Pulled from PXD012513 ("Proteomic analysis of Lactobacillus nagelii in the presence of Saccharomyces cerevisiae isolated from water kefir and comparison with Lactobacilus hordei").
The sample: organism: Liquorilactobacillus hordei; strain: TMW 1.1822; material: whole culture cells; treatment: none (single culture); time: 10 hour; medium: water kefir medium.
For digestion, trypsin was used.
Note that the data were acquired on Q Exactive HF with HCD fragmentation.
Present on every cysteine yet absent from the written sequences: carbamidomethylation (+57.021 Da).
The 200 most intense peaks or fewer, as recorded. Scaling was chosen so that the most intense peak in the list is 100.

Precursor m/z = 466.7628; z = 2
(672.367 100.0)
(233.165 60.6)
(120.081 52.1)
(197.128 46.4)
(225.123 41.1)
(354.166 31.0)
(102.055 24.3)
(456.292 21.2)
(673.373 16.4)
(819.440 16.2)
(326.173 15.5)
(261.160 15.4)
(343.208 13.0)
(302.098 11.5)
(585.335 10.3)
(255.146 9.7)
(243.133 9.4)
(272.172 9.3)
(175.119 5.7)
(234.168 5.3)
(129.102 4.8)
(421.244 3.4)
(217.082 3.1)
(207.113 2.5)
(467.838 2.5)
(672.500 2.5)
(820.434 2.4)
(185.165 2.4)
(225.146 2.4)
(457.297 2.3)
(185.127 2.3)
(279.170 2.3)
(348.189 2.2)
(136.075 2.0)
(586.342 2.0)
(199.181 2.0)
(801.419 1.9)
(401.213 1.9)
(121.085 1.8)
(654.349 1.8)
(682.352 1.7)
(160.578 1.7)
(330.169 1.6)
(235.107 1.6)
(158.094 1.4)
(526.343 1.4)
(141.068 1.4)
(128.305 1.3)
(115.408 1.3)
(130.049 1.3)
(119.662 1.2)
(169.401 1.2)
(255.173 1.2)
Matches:
- LFSELAPR [confident, 98%]
Monoisotopic mass: 931.5127 Da | Precursor error: -1.8 ppm | Bond coverage: 7 of 7
Annotation:
672.367	y6
233.165	a2
120.081	imm. F
225.123	int. EL-H2O
102.055	imm. E
456.292	y4
673.373	y6 M+1
819.440	y7
261.160	b2
343.208	y3
585.335	y5
255.146	y2-NH3
243.133	int. EL
272.172	y2
175.119	y1
234.168	a2 M+1
217.082	int. SE
207.113	int. FS-CO
457.297	y4 M+1
185.127	int. LA
348.189	b3
586.342	y5 M+1
801.419	y7-H2O
401.213	y7-H2O++
121.085	imm. F M+1
235.107	int. FS
158.094	y1-NH3